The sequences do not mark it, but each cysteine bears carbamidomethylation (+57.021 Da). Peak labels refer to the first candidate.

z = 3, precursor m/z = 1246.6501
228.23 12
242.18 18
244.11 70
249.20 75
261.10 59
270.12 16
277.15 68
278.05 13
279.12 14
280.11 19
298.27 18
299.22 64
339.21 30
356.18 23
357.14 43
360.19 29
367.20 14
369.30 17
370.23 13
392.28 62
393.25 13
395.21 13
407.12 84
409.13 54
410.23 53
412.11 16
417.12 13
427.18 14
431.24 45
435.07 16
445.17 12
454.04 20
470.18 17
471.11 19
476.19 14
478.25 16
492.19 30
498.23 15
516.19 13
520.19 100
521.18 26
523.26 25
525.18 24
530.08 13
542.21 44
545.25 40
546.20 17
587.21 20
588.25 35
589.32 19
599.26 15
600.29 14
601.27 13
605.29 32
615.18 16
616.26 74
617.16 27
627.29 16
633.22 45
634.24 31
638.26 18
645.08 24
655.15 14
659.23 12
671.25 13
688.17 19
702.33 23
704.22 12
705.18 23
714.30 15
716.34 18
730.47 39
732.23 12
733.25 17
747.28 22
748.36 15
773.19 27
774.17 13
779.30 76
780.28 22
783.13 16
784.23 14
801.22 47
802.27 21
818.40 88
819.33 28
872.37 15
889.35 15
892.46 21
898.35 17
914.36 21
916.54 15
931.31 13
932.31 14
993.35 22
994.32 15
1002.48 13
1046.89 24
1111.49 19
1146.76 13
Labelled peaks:
261.10: y2
360.19: y3
431.24: y4
545.25: y5
616.26: y6
779.30: y7
892.46: y8
1146.76: y21^2
277.15: b2
392.28: b3
520.19: b4
633.22: b5
747.28: b6
818.40: b7
1002.48: b9
599.26: y6-NH3
249.20: a2
393.25: b3 13C
521.18: b4 13C
546.20: y5 13C
617.16: y6 13C
780.28: y7 13C
819.33: b7 13C
Candidate: IYDQLNAIAPTVFAESLAGNWKDNLTLYANAVNK, 0.99
Modified residues: none; Error: +4.9 ppm; Matched intensity: 36%; Bond coverage: 15 of 33; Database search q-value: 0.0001; Protein: Probable siderophore-binding lipoprotein YfiY (yfiY, O31567); Position in protein: 130-163; Protein's organism: Bacillus subtilis; Stretches of unproven order: I1-Y2, I8-A9, P10-F13, A14-T26, N33-K34

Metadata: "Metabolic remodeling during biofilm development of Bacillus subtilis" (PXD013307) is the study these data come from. Sample origin: Bacillus subtilis subsp. subtilis NCIB 3610 = ATCC 6051 = DSM 10. Sample details: strain: NCIB 3610; material: pellicle biofilm cells; time: 32 h. Cleavage enzyme: trypsin. The fragments were produced by HCD. MS2 resolution: low (0.5 m/z tolerance).